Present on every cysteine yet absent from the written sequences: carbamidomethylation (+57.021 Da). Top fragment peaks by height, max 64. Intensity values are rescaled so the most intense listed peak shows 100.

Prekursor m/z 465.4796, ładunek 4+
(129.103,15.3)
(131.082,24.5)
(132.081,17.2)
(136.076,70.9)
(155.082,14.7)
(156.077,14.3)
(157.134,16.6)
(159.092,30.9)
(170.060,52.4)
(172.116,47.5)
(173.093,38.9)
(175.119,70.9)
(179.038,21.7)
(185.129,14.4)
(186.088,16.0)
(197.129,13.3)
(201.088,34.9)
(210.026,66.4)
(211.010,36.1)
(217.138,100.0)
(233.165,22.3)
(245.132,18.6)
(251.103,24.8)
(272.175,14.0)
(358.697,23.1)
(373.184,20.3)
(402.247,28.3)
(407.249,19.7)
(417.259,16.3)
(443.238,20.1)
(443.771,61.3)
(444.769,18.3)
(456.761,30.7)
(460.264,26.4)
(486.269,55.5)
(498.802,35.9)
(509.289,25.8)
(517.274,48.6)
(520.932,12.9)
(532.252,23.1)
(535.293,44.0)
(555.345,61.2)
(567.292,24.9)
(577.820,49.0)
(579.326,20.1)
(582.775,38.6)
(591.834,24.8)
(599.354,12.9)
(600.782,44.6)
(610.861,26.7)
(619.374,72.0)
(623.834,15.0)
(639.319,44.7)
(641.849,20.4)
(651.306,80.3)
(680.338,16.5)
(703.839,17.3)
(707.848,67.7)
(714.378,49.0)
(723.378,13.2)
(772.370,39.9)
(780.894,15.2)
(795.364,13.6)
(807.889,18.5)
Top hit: MLAELTCERDQSLRH 0.90
PTMs: only the fixed ones
Monoisotopic mass: 1857.8826 Da
Error: +3.6 ppm
Cleavages seen: 6 of 14
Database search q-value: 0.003
Protein match: Lipoprotein (NITINOP_0559, A0A0S4KP45)
Ion assignments:
(129.103,15.3) = unknown
(131.082,24.5) = unknown
(132.081,17.2) = unknown
(136.076,70.9) = unknown
(155.082,14.7) = unknown
(156.077,14.3) = y1
(157.134,16.6) = unknown
(159.092,30.9) = unknown
(170.060,52.4) = unknown
(172.116,47.5) = unknown
(173.093,38.9) = unknown
(175.119,70.9) = unknown
(179.038,21.7) = unknown
(185.129,14.4) = unknown
(186.088,16.0) = unknown
(197.129,13.3) = unknown
(201.088,34.9) = unknown
(210.026,66.4) = unknown
(211.010,36.1) = unknown
(217.138,100.0) = a2
(233.165,22.3) = unknown
(245.132,18.6) = b2
(251.103,24.8) = unknown
(272.175,14.0) = unknown
(358.697,23.1) = unknown
(373.184,20.3) = unknown
(402.247,28.3) = unknown
(407.249,19.7) = unknown
(417.259,16.3) = unknown
(443.238,20.1) = unknown
(443.771,61.3) = unknown
(444.769,18.3) = unknown
(456.761,30.7) = unknown
(460.264,26.4) = unknown
(486.269,55.5) = unknown
(498.802,35.9) = unknown
(509.289,25.8) = unknown
(517.274,48.6) = unknown
(520.932,12.9) = unknown
(532.252,23.1) = unknown
(535.293,44.0) = unknown
(555.345,61.2) = unknown
(567.292,24.9) = unknown
(577.820,49.0) = unknown
(579.326,20.1) = unknown
(582.775,38.6) = unknown
(591.834,24.8) = unknown
(599.354,12.9) = unknown
(600.782,44.6) = y9++
(610.861,26.7) = unknown
(619.374,72.0) = unknown
(623.834,15.0) = unknown
(639.319,44.7) = unknown
(641.849,20.4) = unknown
(651.306,80.3) = y10++
(680.338,16.5) = unknown
(703.839,17.3) = unknown
(707.848,67.7) = y11++
(714.378,49.0) = unknown
(723.378,13.2) = unknown
(772.370,39.9) = y12++
(780.894,15.2) = unknown
(795.364,13.6) = unknown
(807.889,18.5) = y13++

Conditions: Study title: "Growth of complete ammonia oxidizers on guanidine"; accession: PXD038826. The sample was taken from Candidatus Nitrospira inopinata. Proteins were digested with trypsin. MS instrument: Q Exactive HF | fragmentation: HCD.